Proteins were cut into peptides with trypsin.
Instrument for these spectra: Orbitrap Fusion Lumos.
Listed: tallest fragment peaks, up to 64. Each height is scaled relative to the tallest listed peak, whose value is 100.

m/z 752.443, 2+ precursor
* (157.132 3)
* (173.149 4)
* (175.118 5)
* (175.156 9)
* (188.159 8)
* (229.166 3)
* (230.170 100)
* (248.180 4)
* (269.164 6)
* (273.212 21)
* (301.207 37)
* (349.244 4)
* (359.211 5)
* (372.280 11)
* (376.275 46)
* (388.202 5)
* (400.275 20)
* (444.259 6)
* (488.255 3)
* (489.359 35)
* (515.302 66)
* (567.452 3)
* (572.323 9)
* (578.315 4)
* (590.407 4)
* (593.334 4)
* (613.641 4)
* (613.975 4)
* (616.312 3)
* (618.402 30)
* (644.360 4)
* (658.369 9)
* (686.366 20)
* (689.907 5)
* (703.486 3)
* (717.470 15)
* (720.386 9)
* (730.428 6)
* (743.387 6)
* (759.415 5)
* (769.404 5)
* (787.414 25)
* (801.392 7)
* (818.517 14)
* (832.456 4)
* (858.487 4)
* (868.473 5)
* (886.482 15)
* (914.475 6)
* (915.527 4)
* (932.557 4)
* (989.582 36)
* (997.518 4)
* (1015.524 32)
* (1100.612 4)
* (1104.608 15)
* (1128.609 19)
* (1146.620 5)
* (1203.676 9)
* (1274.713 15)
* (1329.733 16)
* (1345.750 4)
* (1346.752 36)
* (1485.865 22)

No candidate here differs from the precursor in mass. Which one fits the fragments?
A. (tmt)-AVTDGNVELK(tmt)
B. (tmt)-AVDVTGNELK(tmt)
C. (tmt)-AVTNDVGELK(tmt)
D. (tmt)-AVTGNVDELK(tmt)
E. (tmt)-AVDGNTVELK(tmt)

It is E, (tmt)-AVDGNTVELK(tmt). Matches among the b and y ions: 12 for A, 12 for B, 10 for C, 10 for D and 18 for E.

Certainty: confident
Identified fragments: 376.275 is y1 | 489.359 is y2 | 618.402 is y3 | 717.470 is y4 | 818.517 is y5 | 932.557 is y6 | 989.582 is y7 | 1104.608 is y8 | 1203.676 is y9 | 301.207 is b1 | 400.275 is b2 | 515.302 is b3 | 572.323 is b4 | 686.366 is b5 | 787.414 is b6 | 886.482 is b7 | 1015.524 is b8 | 1128.609 is b9 | 915.527 is y6-17 | 593.334 is y9-18^2 | 769.404 is b6-18 | 868.473 is b7-18 | 997.518 is b8-18 | 273.212 is a1 | 372.280 is a2 | 658.369 is a5 | 759.415 is a6 | 858.487 is a7 | 1100.612 is a9 | 230.170 is tag ion